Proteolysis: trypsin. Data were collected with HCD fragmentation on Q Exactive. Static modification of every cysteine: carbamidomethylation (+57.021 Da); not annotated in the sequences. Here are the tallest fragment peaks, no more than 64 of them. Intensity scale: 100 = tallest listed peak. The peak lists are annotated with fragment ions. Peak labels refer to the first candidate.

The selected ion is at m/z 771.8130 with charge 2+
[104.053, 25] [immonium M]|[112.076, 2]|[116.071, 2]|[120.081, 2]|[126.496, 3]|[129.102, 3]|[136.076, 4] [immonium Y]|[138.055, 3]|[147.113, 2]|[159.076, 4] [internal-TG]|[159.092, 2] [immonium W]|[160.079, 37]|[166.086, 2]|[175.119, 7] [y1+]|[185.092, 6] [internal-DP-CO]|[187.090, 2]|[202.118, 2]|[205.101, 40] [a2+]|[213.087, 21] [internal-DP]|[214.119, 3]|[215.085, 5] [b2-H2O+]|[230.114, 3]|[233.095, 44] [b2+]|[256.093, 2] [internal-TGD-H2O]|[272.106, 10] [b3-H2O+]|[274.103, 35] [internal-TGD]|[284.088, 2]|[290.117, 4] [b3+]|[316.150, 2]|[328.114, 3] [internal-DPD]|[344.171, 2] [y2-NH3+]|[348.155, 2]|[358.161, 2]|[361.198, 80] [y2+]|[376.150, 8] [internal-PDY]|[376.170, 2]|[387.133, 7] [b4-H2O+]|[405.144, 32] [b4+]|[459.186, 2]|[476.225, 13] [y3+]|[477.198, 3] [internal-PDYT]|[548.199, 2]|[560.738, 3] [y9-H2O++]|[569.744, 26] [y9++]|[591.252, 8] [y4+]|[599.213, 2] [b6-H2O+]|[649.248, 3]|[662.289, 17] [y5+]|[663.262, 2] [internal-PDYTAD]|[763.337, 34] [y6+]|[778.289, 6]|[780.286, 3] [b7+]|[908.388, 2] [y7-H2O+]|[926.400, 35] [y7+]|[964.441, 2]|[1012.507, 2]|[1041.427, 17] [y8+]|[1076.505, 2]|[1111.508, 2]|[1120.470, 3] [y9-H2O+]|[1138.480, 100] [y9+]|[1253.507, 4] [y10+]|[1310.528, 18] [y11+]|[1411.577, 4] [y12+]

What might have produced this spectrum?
{"MTGDPDYTADDWR": 0.99}

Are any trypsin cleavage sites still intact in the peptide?
Missed sites: 0.